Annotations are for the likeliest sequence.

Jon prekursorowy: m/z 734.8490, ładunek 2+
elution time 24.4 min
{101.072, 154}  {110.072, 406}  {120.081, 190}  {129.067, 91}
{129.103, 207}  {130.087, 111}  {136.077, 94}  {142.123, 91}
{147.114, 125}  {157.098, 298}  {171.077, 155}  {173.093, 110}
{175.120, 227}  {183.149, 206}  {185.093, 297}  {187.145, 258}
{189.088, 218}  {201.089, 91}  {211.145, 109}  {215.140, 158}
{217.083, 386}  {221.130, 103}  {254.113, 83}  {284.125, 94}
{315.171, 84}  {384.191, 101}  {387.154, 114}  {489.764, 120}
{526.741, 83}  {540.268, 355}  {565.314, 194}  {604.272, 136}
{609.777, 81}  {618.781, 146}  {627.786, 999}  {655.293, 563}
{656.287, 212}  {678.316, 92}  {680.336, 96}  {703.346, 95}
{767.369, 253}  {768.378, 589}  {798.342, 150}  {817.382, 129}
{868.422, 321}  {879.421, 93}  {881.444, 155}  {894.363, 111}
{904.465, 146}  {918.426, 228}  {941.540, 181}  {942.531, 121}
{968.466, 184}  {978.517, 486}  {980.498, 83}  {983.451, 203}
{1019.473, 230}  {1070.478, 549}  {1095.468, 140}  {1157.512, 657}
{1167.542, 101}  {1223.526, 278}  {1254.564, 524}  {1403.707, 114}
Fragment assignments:
175.120	y1
565.314	y4
680.336	y5
767.369	y6
384.191	y6(2+)
868.422	y7
983.451	y8
1070.478	y9
1157.512	y10
1254.564	y11
627.786	y11(2+)
678.316	y12(2+)
215.140	b2
526.741	y9-H2O(2+)
618.781	y11-H2O(2+)
187.145	a2
387.154	int PSSD
136.077	imm(Y)
Possible identities:
1. ITPSSDTSDYNIR: 0.99
Calculated monoisotopic mass: 1467.6842 Da
Error: -0.5 ppm
Share of listed intensity explained: 37%
Bonds covered: 10 of 12
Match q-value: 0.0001
Neutral mass: 1467.683 Da

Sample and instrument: The sample material stems from Saccharomyces cerevisiae. The proteins had been digested by trypsin.